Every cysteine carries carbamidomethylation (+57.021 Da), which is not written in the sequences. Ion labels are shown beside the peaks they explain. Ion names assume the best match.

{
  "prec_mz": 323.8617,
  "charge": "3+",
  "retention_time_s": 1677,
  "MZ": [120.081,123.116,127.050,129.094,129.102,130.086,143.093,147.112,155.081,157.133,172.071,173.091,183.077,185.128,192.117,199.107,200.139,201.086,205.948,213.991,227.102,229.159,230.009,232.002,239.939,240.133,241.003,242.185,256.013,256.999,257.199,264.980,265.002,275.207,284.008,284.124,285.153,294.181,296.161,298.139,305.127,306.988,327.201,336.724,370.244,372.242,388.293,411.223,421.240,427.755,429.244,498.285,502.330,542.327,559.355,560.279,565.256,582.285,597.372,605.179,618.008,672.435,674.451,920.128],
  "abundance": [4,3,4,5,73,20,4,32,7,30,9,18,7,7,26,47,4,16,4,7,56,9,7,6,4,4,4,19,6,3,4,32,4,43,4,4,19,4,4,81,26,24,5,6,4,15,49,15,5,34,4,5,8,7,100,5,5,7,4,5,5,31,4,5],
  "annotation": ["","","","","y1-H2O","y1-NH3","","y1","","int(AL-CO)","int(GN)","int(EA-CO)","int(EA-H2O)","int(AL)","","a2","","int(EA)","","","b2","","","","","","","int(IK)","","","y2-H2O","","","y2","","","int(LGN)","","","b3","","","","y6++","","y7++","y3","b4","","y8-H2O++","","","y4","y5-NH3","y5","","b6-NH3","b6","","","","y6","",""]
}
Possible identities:
1) PEALGNIKK	99%
PTMs: none
Chemical formula: C43H76N12O13
Error: -2.3 ppm
Share of listed intensity explained: 74%
From protein: Borealin (CDCA8, Q53HL2)
Residues: 256-264
Measured neutral mass: 968.563 Da

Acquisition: Sample organism: Homo sapiens. Fragmented using HCD.